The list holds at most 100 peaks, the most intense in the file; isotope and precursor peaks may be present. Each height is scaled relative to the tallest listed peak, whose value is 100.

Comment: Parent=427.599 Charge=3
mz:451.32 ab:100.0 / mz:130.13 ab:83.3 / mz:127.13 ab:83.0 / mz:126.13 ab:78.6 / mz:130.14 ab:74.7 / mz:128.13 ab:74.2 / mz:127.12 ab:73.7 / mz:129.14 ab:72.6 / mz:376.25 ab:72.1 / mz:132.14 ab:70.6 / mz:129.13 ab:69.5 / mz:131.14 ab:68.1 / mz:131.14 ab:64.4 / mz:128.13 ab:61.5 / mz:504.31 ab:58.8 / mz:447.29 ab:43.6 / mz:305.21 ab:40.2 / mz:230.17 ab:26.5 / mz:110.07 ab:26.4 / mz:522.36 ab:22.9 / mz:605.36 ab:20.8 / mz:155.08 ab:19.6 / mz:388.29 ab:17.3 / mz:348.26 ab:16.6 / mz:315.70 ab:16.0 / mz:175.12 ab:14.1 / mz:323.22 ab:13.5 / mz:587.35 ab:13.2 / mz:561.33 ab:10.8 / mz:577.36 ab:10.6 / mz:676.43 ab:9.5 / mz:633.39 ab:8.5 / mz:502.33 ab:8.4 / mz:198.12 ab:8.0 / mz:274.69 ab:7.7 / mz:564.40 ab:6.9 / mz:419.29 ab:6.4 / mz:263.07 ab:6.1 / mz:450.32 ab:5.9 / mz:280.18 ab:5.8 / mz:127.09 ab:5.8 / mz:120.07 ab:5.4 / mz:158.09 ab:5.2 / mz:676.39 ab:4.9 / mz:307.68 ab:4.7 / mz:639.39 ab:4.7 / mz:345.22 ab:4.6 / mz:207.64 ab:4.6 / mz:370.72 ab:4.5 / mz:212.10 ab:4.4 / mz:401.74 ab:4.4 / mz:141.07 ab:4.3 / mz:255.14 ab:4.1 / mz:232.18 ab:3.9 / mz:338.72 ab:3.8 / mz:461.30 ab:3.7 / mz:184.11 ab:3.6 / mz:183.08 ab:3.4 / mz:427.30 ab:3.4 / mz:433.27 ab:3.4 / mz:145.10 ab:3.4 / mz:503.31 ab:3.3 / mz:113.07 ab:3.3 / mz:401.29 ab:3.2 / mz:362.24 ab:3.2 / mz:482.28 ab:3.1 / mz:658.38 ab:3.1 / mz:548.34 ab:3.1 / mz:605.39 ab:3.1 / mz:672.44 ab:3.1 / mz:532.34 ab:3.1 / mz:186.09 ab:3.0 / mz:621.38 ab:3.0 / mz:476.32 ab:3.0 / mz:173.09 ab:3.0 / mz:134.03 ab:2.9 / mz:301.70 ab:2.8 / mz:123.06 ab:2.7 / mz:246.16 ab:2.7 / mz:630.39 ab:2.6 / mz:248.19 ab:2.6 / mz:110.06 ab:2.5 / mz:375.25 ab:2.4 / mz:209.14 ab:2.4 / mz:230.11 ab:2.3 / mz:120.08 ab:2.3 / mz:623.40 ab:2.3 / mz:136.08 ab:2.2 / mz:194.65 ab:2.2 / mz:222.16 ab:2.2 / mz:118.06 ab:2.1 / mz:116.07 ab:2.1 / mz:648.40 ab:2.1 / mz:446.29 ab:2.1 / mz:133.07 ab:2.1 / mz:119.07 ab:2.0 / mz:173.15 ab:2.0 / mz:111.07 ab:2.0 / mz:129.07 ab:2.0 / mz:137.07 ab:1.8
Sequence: [TMTpro]-ASAAQPK[TMTpro] [40%]; else [TMTpro]-AASAQPK[TMTpro] [10%]; else [TMTpro]-AAQSAPK[TMTpro] [5%]
Precursor neutral mass: 1279.775 Da
Peak identities, taking the likeliest candidate: [(451.32, "y1+"), (274.69, "y2++"), (676.43, "y3+"), (338.72, "y3++"), (376.25, "b1+"), (605.36, "b4+"), (587.35, "b4-H2O+"), (348.26, "a1+"), (577.36, "a4+"), (212.10, "internal SAA-H2O"), (230.11, "internal SAA"), (305.21, "intact tag"), (126.13, "reporter"), (127.12, "reporter"), (127.13, "reporter"), (128.13, "reporter"), (128.13, "reporter"), (129.13, "reporter"), (129.14, "reporter"), (130.13, "reporter"), (130.14, "reporter"), (131.14, "reporter"), (131.14, "reporter"), (132.14, "reporter")]

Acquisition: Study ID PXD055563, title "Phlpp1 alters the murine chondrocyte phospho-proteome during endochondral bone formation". The origin of the sample is Mus musculus. Recorded for this sample: material: chondrocytes; extract: total protein (unenriched); fraction: 07. Digestion protease: trypsin. Note that the instrument was Orbitrap Fusion Lumos.